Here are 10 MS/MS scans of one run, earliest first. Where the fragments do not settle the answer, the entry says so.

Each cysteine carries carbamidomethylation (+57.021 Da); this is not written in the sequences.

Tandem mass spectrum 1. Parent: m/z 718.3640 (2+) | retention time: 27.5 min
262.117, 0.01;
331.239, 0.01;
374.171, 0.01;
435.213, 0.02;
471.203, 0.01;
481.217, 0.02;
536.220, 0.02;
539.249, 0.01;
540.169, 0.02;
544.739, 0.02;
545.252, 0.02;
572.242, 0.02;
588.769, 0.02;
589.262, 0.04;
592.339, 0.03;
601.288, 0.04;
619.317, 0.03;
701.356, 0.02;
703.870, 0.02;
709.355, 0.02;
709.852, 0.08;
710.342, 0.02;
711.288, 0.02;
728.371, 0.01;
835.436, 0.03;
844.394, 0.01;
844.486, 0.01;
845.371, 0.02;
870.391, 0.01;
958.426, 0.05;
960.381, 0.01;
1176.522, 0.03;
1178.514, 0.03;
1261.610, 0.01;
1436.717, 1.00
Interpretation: ISREDQDNFALK
Match confidence: probable
Not ruled out: none
Precursor mass error: +2.2 ppm
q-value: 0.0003
Residues whose order the peaks leave open: I1-D5, Q6-D7, L11-K12
Peak assignments: y3+ 331.239, y5+ 592.339, y7+ 835.436, b5+ 601.288, b7+ 844.394, b8+ 958.426, b10+ 1176.522, b10++ 588.769, b8-NH3++ 471.203, b9-NH3++ 544.739, p-H2O++ 709.355, p-NH3++ 709.852

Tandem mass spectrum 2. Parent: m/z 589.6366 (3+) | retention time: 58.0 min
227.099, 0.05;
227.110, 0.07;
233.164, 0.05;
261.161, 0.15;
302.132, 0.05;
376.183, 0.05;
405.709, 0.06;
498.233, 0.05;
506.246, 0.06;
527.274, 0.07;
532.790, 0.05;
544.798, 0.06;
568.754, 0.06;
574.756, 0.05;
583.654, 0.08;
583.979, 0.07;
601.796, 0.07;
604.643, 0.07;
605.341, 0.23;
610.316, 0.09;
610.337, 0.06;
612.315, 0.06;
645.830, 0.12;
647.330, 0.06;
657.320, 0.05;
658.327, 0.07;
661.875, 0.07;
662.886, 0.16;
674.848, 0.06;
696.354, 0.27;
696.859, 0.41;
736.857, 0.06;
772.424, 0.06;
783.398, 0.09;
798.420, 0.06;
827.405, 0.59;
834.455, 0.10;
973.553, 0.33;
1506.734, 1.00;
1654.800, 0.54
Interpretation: LFDTAMDTISQGGVRR
Match confidence: probable
Not ruled out: none
Precursor mass error: +5.6 ppm
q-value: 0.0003
From protein: Ribonucleoside-diphosphate reductase, alpha chain (BKM63_19655, A0A1J7BNB6)
Species: Flavobacterium johnsoniae
Residues whose order the peaks leave open: T8-R16
Peak assignments: y9+ 973.553, y10++ 544.798, y11++ 610.316, y12++ 645.830, y13++ 696.354, y14+ 1506.734, y15++ 827.405, b2+ 261.161, b3+ 376.183, y11-NH3++ 601.796, a2+ 233.164, y13++ isotope 696.859

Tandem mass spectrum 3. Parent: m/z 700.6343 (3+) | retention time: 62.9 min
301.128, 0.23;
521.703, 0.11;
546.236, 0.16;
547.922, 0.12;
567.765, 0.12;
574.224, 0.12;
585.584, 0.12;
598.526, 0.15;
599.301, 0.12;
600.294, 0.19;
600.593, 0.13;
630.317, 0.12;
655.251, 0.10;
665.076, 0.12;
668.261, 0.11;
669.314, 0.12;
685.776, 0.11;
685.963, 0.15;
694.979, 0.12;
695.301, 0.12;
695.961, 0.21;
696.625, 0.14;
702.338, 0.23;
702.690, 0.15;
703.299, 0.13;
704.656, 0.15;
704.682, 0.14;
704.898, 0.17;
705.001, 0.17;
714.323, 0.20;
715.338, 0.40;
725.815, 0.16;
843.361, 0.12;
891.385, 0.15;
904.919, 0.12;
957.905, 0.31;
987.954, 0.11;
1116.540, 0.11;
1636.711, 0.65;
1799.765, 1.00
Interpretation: WNYWDSNKYEDGFGYR
Match confidence: probable
Not ruled out: none
Precursor mass error: +0.1 ppm
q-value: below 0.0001
From protein: DUF3575 domain-containing protein (Fjoh_3440, A5FEB5)
Species: Flavobacterium johnsoniae
Residues whose order the peaks leave open: W1-N2, D5-N7, K8-Y9, G12-R16
Peak assignments: y5+ 599.301, y6+ 714.323, y7+ 843.361, y9++ 567.765, y12++ 725.815, y13+ 1636.711, y13+++ 546.236, y14+ 1799.765, y14+++ 600.593, b2+ 301.128, y14-H2O++ 891.385

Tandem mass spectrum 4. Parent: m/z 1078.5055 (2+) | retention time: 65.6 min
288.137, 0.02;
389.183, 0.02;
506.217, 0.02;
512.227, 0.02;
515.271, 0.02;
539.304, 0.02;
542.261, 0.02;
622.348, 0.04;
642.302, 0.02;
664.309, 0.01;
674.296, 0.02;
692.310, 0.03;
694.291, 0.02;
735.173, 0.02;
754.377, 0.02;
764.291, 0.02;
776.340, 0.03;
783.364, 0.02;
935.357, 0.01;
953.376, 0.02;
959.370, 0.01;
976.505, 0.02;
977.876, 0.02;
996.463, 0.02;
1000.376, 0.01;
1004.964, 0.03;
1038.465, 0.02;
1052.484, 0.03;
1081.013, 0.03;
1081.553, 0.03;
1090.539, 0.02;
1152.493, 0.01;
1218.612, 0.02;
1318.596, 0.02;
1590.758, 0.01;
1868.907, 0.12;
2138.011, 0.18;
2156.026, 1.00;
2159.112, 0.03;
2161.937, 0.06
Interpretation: TWTGTYTQETTYTGFGTIK
Match confidence: uncertain
Not ruled out: none
Peak assignments: y6+ 622.348, y17+ 1868.907, b2+ 288.137, b3+ 389.183, b6-H2O+ 692.310, b10-NH3+ 1152.493, p+ 2156.026

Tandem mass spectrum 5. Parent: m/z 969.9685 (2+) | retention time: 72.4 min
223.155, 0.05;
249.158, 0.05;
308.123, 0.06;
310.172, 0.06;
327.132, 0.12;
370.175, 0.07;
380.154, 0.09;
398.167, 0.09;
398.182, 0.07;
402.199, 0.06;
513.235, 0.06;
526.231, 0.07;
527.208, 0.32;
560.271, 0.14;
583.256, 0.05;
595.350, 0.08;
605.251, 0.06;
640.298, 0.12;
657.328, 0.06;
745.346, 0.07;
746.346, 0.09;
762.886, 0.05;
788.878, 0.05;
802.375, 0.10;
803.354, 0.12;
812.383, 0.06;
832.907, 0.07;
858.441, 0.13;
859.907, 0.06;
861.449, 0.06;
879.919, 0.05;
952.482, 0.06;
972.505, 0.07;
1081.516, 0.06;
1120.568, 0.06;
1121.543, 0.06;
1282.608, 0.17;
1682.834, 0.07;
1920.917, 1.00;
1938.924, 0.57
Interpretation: QQSAELYFNLANSYYK
Match confidence: probable
Not ruled out: none
Precursor mass error: +3.4 ppm
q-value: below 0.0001
Residues whose order the peaks leave open: S3-A4, E5-L6, Y7-N9, A11-N12, S13-Y14, Y15-K16
Peak assignments: y2+ 310.172, y4+ 560.271, y6+ 745.346, y7+ 858.441, y10+ 1282.608, y12++ 762.886, y14+ 1682.834, b6+ 657.328, b9+ 1081.516, y14-H2O++ 832.907, b3-NH3+ 327.132, b4-NH3+ 398.167, b5-H2O+ 526.231, b5-NH3+ 527.208, b6-NH3+ 640.298, b7-H2O+ 802.375, b7-NH3+ 803.354, p+ 1938.924

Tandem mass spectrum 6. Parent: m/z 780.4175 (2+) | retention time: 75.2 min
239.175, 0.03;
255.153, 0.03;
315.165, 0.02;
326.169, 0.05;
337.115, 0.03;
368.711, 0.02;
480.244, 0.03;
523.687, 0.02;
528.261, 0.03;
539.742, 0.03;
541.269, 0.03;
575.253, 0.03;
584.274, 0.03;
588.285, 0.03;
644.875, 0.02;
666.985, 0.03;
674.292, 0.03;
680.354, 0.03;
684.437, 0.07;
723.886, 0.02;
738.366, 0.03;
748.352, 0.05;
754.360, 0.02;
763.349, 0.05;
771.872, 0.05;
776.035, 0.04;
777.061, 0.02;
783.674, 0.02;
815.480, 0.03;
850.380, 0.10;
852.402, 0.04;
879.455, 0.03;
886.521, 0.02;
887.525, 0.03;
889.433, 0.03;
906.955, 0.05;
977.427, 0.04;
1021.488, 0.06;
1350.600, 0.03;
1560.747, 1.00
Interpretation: LSAMGDVAMTVPVLR
Match confidence: probable
Not ruled out: none
Precursor mass error: -0.4 ppm
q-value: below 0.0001
Residues whose order the peaks leave open: A3-D6, V11-R15
Peak assignments: y6+ 684.437, y7+ 815.480, y8+ 886.521, y13++ 680.354, y14++ 723.886, b6+ 575.253, b10+ 977.427

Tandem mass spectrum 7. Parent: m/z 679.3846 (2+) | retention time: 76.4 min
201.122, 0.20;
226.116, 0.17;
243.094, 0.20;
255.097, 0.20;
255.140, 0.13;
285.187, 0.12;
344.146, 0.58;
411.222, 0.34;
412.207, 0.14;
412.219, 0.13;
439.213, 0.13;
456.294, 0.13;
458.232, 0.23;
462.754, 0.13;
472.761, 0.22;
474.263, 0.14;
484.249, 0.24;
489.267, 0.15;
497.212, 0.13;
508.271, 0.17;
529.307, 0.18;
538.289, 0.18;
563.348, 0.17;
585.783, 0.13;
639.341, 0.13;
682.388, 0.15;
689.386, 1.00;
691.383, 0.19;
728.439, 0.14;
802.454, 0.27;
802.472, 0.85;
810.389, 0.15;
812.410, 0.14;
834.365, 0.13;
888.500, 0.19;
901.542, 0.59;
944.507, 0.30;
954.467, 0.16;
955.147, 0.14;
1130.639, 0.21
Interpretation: EVDLVISLNDLK
Match confidence: probable
Not ruled out: none
Precursor mass error: +3.4 ppm
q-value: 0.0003
From protein: SSD domain-containing protein (SAMN05444388_111102, A0A1M5TET7)
Species: Flavobacterium johnsoniae
Residues whose order the peaks leave open: E1-D3, S7-L8, N9-K12
Peak assignments: y4+ 489.267, y6+ 689.386, y7+ 802.472, y8+ 901.542, b3+ 344.146, b4-H2O+ 439.213, b5-H2O+ 538.289, a2+ 201.122

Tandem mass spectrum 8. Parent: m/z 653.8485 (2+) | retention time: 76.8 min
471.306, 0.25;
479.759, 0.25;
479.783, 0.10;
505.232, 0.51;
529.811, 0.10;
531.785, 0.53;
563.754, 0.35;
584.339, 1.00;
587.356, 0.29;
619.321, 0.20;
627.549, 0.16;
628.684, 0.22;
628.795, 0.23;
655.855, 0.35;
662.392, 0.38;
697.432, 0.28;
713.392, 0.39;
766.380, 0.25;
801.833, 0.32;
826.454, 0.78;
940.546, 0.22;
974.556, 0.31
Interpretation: LNKDLLEFLDS
Match confidence: probable
Not ruled out: none
Precursor mass error: +0.6 ppm
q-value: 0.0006
From protein: Peptidase family S33 (Fjoh_2195, A5FHV0)
Species: Flavobacterium johnsoniae
Residues whose order the peaks leave open: L1-L5, F8-S11
Peak assignments: b5+ 584.339, b6+ 697.432, b7+ 826.454, internal EFLD 505.232

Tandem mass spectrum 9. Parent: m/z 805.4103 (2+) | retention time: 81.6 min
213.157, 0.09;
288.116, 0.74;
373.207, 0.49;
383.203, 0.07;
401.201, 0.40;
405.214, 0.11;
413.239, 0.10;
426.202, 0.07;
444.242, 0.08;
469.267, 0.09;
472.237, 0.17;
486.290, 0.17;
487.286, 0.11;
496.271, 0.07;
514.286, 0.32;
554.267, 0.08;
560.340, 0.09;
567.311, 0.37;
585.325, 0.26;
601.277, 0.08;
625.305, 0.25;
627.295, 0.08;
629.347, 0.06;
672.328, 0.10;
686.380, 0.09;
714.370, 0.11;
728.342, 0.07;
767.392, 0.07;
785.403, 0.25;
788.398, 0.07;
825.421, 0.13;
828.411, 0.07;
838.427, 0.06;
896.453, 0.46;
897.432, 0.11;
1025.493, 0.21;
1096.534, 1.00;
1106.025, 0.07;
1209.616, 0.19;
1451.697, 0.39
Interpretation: TADLIAEAVTAMEFK
Match confidence: secure
Not ruled out: none
Precursor mass error: -0.5 ppm
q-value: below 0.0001
Residues whose order the peaks leave open: T1-D3, V9-T10, M12-K15
Peak assignments: y4+ 554.267, y5+ 625.305, y7+ 825.421, y8+ 896.453, y9+ 1025.493, y10+ 1096.534, y11+ 1209.616, b3+ 288.116, b4+ 401.201, b5+ 514.286, b6+ 585.325, b7+ 714.370, b8+ 785.403, y3-H2O+ 405.214, b5-H2O+ 496.271, b6-H2O+ 567.311, b8-H2O+ 767.392, a4+ 373.207, a5+ 486.290, internal ADLI 413.239

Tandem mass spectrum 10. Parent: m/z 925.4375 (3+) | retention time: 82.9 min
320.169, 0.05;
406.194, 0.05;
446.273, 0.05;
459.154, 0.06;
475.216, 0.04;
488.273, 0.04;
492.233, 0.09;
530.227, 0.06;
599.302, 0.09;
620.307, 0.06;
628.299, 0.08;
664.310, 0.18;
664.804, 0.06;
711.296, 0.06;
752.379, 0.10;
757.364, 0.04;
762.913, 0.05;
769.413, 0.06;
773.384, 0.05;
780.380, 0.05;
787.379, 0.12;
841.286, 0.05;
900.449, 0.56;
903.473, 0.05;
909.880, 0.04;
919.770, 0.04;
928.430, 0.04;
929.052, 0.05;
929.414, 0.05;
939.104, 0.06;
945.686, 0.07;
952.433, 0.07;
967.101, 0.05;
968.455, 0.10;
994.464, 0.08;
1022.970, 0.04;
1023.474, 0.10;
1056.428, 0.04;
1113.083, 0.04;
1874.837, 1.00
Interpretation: VQEELMGIPSFDTPDFSELFSEEK
Match confidence: probable
Not ruled out: none
Precursor mass error: +8.1 ppm
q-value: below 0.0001
From protein: Acyl-CoA dehydrogenase (SAMN05444388_102312, A0A1M5IYV0)
Species: Flavobacterium johnsoniae
Residues whose order the peaks leave open: V1-L5, P9-T13, P14-F16, S17-E18, L19-F20, S21-K24
Peak assignments: y4+ 492.233, y6+ 752.379, y8+ 968.455, y11++ 664.310, y16+ 1874.837, y17++ 994.464, y18++ 1022.970, b5+ 599.302, b7+ 787.379, b8+ 900.449, y16-NH3++ 929.414, p-NH3+++ 919.770, y18++ isotope 1023.474

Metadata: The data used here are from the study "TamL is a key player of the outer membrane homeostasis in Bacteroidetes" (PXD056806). Taxonomy: Flavobacterium johnsoniae. Conditions of this sample: medium: CYE medium. Digestion enzyme: trypsin. Acquisition instrument: timsTOF Pro.